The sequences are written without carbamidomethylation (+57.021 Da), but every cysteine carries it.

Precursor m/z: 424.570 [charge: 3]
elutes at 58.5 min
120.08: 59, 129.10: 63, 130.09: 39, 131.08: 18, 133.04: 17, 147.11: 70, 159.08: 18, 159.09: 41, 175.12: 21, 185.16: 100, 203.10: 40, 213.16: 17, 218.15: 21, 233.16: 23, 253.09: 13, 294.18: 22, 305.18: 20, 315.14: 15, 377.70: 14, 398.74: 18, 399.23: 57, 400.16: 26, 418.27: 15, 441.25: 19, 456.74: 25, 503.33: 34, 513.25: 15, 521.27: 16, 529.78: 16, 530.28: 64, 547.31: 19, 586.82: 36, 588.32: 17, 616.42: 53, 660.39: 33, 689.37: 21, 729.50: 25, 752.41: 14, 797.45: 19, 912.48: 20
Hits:
* VLFDHLQ(+0.98)LSAK (0.99)
Chemical formula: C59H94N14O17
Monoisotopic mass: 1270.6921 Da
Bond coverage: 10 of 10
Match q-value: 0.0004
Neutral mass: 1270.688 Da
Marked peaks: imm. F at 120.08, y1-H2O at 129.10, y1-NH3 at 130.09, int. SA-CO at 131.08, y1 at 147.11, int. SA at 159.08, a2 at 185.16, b2 at 213.16, y2 at 218.15, int. DH at 253.09, y3 at 305.18, y7^2 at 399.23, int. FDH at 400.16, y4 at 418.27, y8^2 at 456.74, int. LFDH at 513.25, y9-H2O^2 at 521.27, y9^2 at 530.28, y5 at 547.31, y10^2 at 586.82, y6 at 660.39, y7 at 797.45, y8 at 912.48

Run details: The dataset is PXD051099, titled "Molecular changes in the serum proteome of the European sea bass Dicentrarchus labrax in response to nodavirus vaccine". The biological material was derived from Dicentrarchus labrax. Recorded for this sample: material: blood serum. Digestion protease: trypsin. The data come from Orbitrap Exploris 480.